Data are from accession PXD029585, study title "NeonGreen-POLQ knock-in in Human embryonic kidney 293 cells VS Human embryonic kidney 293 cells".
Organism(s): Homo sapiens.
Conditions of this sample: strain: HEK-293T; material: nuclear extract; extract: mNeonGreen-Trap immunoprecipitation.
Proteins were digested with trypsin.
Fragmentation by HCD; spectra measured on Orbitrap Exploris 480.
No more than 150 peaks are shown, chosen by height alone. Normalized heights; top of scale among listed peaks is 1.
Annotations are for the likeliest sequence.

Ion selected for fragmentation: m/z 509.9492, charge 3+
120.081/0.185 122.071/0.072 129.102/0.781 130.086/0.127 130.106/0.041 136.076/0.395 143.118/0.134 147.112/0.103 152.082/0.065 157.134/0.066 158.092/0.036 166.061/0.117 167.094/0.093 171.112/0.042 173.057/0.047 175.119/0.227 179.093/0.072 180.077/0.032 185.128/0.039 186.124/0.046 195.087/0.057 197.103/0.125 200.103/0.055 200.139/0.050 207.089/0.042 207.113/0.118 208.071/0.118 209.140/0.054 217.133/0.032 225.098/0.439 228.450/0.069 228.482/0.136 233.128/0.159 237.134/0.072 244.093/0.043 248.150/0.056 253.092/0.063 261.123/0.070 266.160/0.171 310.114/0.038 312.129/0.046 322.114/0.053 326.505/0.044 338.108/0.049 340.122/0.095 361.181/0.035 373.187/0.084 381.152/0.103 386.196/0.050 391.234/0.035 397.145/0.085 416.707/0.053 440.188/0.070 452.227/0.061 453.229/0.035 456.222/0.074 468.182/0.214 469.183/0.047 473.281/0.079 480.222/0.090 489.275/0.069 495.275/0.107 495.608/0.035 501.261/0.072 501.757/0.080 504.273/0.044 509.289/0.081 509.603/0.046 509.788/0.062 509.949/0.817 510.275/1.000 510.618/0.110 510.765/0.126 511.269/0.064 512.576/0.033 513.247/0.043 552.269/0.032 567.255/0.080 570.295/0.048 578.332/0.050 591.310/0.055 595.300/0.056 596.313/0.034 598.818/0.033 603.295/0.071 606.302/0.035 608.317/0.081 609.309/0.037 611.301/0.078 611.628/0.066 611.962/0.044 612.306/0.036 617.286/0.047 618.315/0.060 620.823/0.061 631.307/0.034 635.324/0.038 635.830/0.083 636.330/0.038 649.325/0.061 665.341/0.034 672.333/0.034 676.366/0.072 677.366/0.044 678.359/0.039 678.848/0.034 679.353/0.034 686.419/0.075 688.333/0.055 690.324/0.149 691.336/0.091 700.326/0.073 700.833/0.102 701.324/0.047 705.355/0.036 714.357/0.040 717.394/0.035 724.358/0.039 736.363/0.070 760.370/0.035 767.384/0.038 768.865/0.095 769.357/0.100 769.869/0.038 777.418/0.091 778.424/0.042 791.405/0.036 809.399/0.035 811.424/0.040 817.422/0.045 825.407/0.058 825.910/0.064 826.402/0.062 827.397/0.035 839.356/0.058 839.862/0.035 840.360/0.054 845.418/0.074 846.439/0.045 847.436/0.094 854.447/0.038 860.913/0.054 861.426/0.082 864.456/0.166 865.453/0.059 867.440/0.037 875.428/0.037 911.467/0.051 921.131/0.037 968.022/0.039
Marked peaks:
m/z 175.12: y1
m/z 686.42: y6
m/z 578.33: y10++
m/z 373.19: b3
m/z 386.20: b6++
m/z 570.30: b10++
m/z 620.82: b11++
m/z 158.09: y1-NH3
m/z 186.12: y3-H2O++
m/z 504.27: precursor-NH3+++
m/z 509.95: precursor+++
Top candidate: TRDQNRAPSLTLR
Confidence in the match: 0.90
PTMs: none
Matched intensity: 12%
Backbone bonds with an ion: 6 of 12
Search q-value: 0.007
Observed mass: 1526.826 Da